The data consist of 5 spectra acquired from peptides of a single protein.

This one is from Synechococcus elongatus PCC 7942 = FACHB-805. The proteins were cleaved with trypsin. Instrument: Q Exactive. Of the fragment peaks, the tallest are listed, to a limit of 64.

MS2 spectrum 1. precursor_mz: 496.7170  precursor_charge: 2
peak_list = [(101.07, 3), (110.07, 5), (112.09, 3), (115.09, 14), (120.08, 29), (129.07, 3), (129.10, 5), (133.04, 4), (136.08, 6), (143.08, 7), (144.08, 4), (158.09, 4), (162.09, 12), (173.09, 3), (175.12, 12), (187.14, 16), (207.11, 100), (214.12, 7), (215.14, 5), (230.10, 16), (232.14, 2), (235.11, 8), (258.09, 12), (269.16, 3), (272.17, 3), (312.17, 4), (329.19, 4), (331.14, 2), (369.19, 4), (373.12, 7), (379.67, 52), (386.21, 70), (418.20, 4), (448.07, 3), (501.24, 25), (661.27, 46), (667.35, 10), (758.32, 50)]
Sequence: SFPC(+57.02)DGPGR [almost certain]
Labelled peaks: 112.09 is imm. R-NH3, 120.08 is imm. F, 133.04 is imm. C(cam), 158.09 is y1-NH3, 175.12 is y1, 207.11 is a2, 230.10 is int PC(+57.02)-CO, 232.14 is y2, 235.11 is b2, 258.09 is int PC(+57.02), 312.17 is y3-NH3, 329.19 is y3, 331.14 is y6++, 369.19 is y4-NH3, 373.12 is int PC(+57.02)D, 379.67 is y7++, 386.21 is y4, 501.24 is y5, 661.27 is y6, 758.32 is y7

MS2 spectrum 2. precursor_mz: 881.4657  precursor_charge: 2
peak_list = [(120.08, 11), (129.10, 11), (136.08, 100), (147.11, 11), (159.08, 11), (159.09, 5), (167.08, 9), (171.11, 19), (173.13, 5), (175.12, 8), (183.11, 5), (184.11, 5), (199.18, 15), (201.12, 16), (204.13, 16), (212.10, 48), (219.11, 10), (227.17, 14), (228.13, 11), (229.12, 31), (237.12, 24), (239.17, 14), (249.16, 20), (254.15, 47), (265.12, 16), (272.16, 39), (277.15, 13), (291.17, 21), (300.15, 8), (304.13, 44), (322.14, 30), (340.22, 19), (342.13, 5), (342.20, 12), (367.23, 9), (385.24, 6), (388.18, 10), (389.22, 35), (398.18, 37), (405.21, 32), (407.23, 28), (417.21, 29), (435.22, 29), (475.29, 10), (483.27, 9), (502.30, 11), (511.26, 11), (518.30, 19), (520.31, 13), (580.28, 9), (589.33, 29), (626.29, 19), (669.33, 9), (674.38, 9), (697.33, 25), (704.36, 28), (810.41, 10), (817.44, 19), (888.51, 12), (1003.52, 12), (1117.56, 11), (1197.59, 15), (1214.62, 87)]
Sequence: LGTYLPNWLDAINSGK [almost certain]
Labelled peaks: 129.10 is y1-H2O, 136.08 is imm. Y, 147.11 is y1, 159.08 is int GT, 159.09 is imm. W, 171.11 is b2, 184.11 is int PN-CO, 201.12 is int LD-CO, 204.13 is y2, 212.10 is int PN, 228.13 is int IN, 229.12 is int LD, 237.12 is int TY-CO, 249.16 is int YL-CO, 254.15 is b3-H2O, 265.12 is int TY, 272.16 is b3, 277.15 is int YL, 291.17 is y3, 300.15 is int LDA, 304.13 is int GTY-H2O, 322.14 is int GTY, 388.18 is y4-NH3, 398.18 is int PNW, 405.21 is y4, 407.23 is a4, 417.21 is b4-H2O, 435.22 is b4, 511.26 is int LPNW, 518.30 is y5, 589.33 is y6, 626.29 is int PNWLD, 697.33 is int PNWLDA, 704.36 is y7, 817.44 is y8, 1003.52 is y9, 1117.56 is y10, 1197.59 is y11-NH3, 1214.62 is y11

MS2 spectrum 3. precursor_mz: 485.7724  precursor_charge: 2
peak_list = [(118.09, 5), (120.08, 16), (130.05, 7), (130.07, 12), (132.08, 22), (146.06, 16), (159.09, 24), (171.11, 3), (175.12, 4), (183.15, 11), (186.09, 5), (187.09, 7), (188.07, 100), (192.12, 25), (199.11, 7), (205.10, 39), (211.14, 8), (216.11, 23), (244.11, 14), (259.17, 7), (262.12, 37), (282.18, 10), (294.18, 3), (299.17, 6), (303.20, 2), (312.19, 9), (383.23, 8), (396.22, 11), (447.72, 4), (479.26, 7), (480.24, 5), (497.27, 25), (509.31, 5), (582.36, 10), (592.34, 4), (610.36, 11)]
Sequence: TPLANIVGW [almost certain]
Labelled peaks: 159.09 is imm. W, 171.11 is a2, 187.09 is y1-H2O, 199.11 is b2, 205.10 is y1, 244.11 is y2-H2O, 262.12 is y2, 282.18 is int PLA, 294.18 is b3-H2O, 299.17 is int LAN, 312.19 is b3, 383.23 is b4, 396.22 is int PLAN, 479.26 is b5-H2O, 480.24 is b5-NH3, 497.27 is b5, 509.31 is int PLANI, 582.36 is a6, 592.34 is b6-H2O, 610.36 is b6

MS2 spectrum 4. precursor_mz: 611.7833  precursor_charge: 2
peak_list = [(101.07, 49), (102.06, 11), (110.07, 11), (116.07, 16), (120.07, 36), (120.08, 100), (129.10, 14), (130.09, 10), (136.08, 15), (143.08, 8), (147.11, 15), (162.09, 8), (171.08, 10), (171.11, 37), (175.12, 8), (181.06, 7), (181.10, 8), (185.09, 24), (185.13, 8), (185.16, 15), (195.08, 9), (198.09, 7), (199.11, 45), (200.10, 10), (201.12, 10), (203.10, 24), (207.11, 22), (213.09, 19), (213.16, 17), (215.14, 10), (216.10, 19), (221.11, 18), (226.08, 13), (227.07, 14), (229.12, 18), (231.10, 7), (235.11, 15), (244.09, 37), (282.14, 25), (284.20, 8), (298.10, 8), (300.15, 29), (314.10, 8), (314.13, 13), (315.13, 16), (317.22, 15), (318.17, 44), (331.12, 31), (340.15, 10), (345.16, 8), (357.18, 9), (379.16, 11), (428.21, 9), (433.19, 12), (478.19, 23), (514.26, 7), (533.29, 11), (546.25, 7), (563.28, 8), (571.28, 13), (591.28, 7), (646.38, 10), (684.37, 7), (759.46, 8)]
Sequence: FSQDLAQDPTT [almost certain]
Labelled peaks: 101.07 is imm. Q, 102.06 is y1-H2O, 120.07 is y1, 120.08 is imm. F, 203.10 is y2-H2O, 207.11 is a2, 221.11 is y2, 235.11 is b2, 300.15 is y3-H2O, 314.13 is int DPT, 315.13 is int AQD, 318.17 is y3, 331.12 is int SQD, 345.16 is b3-H2O, 357.18 is int QDL, 428.21 is int QDLA, 433.19 is y4, 478.19 is b4, 563.28 is a5, 591.28 is b5

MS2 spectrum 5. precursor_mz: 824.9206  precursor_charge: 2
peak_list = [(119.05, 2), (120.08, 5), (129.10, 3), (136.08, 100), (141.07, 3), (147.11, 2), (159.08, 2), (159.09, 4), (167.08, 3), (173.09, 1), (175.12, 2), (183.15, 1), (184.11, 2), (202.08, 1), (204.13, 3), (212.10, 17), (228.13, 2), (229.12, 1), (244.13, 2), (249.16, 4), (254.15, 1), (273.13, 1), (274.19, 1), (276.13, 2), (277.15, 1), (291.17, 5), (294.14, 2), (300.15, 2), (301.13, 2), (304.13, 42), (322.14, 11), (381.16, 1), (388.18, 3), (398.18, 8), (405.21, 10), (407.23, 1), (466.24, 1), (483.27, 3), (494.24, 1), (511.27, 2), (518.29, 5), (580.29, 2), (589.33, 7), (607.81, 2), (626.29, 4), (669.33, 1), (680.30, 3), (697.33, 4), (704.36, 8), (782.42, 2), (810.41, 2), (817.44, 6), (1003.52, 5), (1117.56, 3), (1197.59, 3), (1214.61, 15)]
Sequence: GTYLPNWLDAINSGK [almost certain]
Labelled peaks: 129.10 is y1-H2O, 136.08 is imm. Y, 141.07 is b2-H2O, 147.11 is y1, 159.08 is b2, 159.09 is imm. W, 184.11 is int PN-CO, 202.08 is int NS, 204.13 is y2, 212.10 is int PN, 228.13 is int IN, 229.12 is int LD, 249.16 is int YL-CO, 273.13 is int NW-CO, 277.15 is int YL, 291.17 is y3, 294.14 is a3, 300.15 is int LDA, 301.13 is int NW, 304.13 is b3-H2O, 322.14 is b3, 388.18 is y4-NH3, 398.18 is int PNW, 405.21 is y4, 511.27 is int LPNW, 518.29 is y5, 589.33 is y6, 607.81 is y11++, 626.29 is int PNWLD, 697.33 is int PNWLDA, 704.36 is y7, 817.44 is y8, 1003.52 is y9, 1117.56 is y10, 1197.59 is y11-NH3, 1214.61 is y11

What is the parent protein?
Photosystem I P700 chlorophyll a apoprotein A2 (psaB, Q31LJ1).

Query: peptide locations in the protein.
FSQDLAQDPTT (8-18), LGTYLPNWLDAINSGK (490-505), GTYLPNWLDAINSGK (491-505), SFPCDGPGR (556-564), TPLANIVGW (685-693).

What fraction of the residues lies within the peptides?
That is 45 of 734 residues, so 6%.